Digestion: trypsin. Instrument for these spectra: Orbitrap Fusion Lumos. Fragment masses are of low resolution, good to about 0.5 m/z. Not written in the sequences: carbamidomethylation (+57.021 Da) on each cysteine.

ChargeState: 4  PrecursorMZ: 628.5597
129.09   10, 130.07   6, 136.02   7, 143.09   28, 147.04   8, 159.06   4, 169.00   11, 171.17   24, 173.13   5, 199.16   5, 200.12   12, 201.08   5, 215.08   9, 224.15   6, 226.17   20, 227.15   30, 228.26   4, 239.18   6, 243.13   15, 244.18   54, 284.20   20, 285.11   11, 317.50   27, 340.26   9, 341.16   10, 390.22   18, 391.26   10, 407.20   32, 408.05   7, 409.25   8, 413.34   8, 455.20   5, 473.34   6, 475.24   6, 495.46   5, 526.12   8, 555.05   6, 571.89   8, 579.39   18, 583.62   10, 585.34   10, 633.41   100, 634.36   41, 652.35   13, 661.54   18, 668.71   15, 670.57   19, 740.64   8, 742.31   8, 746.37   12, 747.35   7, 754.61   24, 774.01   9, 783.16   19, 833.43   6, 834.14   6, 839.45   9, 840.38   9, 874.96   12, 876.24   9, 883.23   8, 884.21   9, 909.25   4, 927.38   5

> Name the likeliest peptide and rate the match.
GILEPDKHCSTTPAGNSLPEYPK
Certainty: 99%

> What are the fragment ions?
129.09 (y1-18) | 136.02 (imm Y) | 143.09 (a2) | 147.04 (y1) | 171.17 (b2) | 226.17 (y2-18) | 227.15 (y2-17) | 244.18 (y2) | 284.20 (b3) | 390.22 (y3-17) | 407.20 (y3) | 408.05 (y3 M+1) | 413.34 (b4) | 633.41 (y5) | 634.36 (y5 M+1) | 661.54 (b12-18^2) | 670.57 (b12^2) | 746.37 (y6) | 747.35 (y6 M+1) | 754.61 (b14^2) | 774.01 (b15-18^2) | 783.16 (b15^2) | 833.43 (y7) | 840.38 (b16^2)

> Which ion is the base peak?
m/z 633.41 corresponds to y5, i.e. the last 5 residues (PEYPK), charge 1+.